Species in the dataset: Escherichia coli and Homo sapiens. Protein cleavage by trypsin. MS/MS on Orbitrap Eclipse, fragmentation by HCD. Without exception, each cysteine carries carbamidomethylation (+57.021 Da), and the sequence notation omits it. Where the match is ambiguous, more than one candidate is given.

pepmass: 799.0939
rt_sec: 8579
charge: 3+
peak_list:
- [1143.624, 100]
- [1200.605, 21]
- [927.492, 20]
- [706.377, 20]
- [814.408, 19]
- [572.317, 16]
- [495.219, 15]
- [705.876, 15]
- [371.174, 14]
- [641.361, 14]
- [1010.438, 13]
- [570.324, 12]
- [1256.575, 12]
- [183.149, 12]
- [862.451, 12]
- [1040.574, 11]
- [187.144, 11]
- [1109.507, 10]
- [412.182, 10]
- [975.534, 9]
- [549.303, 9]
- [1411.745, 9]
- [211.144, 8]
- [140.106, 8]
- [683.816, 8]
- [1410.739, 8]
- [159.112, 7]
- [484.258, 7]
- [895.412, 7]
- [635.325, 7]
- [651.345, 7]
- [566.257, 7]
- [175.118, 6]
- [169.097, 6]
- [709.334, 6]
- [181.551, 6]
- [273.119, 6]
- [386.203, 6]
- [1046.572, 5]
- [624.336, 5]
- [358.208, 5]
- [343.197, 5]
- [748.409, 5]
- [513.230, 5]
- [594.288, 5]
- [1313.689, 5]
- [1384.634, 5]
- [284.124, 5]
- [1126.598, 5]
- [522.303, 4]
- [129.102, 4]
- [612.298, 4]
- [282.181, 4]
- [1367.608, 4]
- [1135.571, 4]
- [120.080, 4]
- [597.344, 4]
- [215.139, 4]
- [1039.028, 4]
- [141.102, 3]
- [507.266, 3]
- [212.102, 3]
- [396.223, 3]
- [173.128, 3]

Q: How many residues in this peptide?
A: 22 amino acid residues.

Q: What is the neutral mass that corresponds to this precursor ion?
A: Evaluating 3 × (m/z − 1.00728) gives 2394.260 Da.

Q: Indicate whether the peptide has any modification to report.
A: Yes, it carries propionylation on K5.

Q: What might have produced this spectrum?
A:
#1 ASNIK[Propionyl]APGEQTVPALNLQNAFR, good

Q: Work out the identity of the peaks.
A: 120.080 -> imm(F); 175.118 -> y1+; 273.119 -> b3+; 282.181 -> PAL internal; 284.124 -> PGE internal; 358.208 -> a4+; 386.203 -> b4+; 396.223 -> PALN internal; 412.182 -> PGEQ internal; 507.266 -> y4+; 513.230 -> PGEQT internal; 570.324 -> b5+; 572.317 -> y10++; 612.298 -> PGEQTV internal; 624.336 -> b6-NH3+; 635.325 -> y5+; 641.361 -> b6+; 748.409 -> y6+; 862.451 -> y7+; 975.534 -> y8+; 1046.572 -> y9+; 1126.598 -> y10-NH3+; 1135.571 -> b11-H2O+; 1143.624 -> y10+

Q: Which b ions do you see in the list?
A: b3, b4, b5 and b6.

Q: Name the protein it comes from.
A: FACT complex subunit SPT16 (SUPT16H, Q9Y5B9, Homo sapiens), residues 602 to 623.

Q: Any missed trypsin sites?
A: Missed cleavages: none.